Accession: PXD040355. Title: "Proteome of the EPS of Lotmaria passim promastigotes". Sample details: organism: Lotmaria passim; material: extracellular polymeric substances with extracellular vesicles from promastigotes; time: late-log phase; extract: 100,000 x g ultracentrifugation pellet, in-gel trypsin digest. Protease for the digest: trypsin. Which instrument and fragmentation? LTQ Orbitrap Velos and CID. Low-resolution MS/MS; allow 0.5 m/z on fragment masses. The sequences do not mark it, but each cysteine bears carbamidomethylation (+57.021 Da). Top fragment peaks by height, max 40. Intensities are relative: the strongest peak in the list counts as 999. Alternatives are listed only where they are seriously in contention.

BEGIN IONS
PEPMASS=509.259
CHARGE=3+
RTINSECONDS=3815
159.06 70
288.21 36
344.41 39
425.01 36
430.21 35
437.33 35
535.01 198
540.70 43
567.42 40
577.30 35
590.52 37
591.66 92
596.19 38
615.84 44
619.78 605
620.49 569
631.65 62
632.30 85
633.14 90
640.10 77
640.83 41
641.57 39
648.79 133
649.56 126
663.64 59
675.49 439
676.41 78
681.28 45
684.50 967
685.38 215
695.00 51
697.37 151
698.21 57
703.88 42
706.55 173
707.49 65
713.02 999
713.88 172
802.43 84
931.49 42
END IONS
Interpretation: TGEGLHEGLEWAVK
Reliability: 0.99
Alternatives: none
Monoisotopic mass: 1524.7573 Da
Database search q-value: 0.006
Precursor neutral mass: 1524.755 Da
Residues the ladder does not order: G8-L9, E10-A12, V13-K14
Assigned peaks:
632.30 y5
802.43 y7
931.49 y8
535.01 y9++
591.66 y10++
619.78 y11++
684.50 y12++
713.02 y13++
288.21 b3
640.83 b12++
675.49 y12-H2O++
703.88 y13-H2O++
577.30 b6-H2O
681.28 b13-H2O++
430.21 a5